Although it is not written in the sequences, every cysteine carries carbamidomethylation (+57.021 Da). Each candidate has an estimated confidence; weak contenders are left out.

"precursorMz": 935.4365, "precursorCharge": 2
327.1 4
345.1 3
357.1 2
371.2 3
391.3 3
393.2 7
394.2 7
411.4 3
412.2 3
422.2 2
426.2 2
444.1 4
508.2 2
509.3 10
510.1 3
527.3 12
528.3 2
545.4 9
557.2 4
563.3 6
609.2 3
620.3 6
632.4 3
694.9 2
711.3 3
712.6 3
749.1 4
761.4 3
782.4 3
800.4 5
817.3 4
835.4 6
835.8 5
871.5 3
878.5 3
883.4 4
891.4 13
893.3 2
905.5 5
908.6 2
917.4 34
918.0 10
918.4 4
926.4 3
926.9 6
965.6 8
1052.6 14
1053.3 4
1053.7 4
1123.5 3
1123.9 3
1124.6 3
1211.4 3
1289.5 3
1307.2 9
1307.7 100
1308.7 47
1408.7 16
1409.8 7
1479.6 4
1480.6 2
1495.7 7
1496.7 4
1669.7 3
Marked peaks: 1307.7 y12; 1308.7 y12 iso1; 1408.7 y13; 1052.6 y9; 545.4 b6-H2O; 965.6 y8; 1495.7 y14; 1409.8 y13 iso1; 563.3 b6; 620.3 y5; 800.4 b9-H2O; 905.5 b10; 1496.7 y14 iso1; 1479.6 b15; 391.3 y3; 1123.5 y10; 1669.7 y16; 926.4 precursor-H2O++; 632.4 a7; 878.5 y7; 357.1 b4-H2O; 1480.6 b15 iso1
Proposed sequence: VTSSSTPSASSEETQMLK
How sure: secure, 99%
PTMs: none
Theoretical neutral mass: 1868.8673 Da
Precursor mass error: -4.8 ppm
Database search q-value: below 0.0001
Species: Prymnesium parvum
Precursor neutral mass: 1868.858 Da
Residues the ladder does not order: V1-T2, P7-S8, T14-Q15, M16-K18

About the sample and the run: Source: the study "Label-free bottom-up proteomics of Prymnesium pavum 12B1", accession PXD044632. The sample under study is from Prymnesium parvum. Sample details: strain: 12B1; material: lyophilized cell pellet; extract: tryptic peptides (urea/SDS lysate). The peptides result from digestion with trypsin. The measurements used Orbitrap Fusion as the mass spectrometer and CID for fragmentation. Fragment masses are of low resolution, good to about 0.5 m/z.